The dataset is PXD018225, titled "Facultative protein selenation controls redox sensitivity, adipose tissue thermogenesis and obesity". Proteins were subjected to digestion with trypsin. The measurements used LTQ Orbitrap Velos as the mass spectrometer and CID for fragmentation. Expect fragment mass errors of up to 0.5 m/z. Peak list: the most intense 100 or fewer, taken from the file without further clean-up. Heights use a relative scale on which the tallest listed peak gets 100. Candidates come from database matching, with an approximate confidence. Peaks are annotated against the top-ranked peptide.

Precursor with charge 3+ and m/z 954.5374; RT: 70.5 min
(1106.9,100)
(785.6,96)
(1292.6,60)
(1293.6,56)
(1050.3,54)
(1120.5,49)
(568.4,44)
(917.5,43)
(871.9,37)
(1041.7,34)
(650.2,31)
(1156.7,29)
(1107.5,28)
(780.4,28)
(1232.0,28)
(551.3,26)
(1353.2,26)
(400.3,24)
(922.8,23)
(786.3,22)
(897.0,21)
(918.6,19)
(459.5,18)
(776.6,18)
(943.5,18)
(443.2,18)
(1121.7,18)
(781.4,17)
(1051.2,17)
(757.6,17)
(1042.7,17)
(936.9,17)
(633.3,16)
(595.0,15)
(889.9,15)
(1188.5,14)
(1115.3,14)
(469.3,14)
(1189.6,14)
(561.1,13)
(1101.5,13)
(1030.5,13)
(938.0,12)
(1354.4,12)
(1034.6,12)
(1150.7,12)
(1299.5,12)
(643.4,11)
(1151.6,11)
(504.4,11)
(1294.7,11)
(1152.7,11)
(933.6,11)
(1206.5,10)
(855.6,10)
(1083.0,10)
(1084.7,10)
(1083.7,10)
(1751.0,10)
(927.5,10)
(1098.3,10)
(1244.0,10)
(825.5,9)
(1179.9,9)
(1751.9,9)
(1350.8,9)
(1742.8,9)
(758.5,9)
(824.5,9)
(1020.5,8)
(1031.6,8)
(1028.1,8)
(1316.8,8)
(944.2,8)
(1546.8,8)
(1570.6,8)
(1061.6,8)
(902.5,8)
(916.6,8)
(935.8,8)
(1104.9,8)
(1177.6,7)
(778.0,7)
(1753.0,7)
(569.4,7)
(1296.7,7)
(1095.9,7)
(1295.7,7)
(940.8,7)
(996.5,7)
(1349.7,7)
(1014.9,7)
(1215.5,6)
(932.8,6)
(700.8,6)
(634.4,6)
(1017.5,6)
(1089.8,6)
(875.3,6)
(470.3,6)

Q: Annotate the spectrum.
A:
| m/z | ion |
|---|---|
| 504.4 | y2+ +QK(+229.16) |
| 633.3 | y3+ +E |
| 780.4 | y4+ +F |
| 917.5 | y5+ +H |
| 1030.5 | y6+ +I |
| 1188.5 | y8+ +GT |
| 595.0 | y8++ |
| 1316.8 | y9+ +Q |
| 785.6 | y12++ +GPV |
| 871.9 | y14++ +GD |
| 1050.3 | y15++ +K(+229.16) |
| 1106.9 | y16++ +L |
| 400.3 | b2+ +(+229.16)-AV |
| 551.3 | b3+ +C(+47.98) |
| 650.2 | b4+ +V |
| 1120.5 | b6+ +LK(+229.16) |
| 1177.6 | b7+ +G |
| 1292.6 | b8+ +D |
| 1349.7 | b9+ +G |
| 916.6 | b14++ |
| 1041.7 | b16++ +IH |
| 1115.3 | b17++ +F |
| 1179.9 | b18++ +E |
| 634.4 | y3+ isotope |
| 781.4 | y4+ isotope |
| 918.6 | y5+ isotope |
| 1031.6 | y6+ isotope |
| 1121.7 | b6+ isotope |
| 1189.6 | y8+ isotope |
| 1293.6 | b8+ isotope |

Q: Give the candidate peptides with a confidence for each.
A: (+229.16)-AVC(+47.98)VLK(+229.16)GDGPVQGTIHFEQK(+229.16)
Confidence in the match: 90%
Alternative assignments: none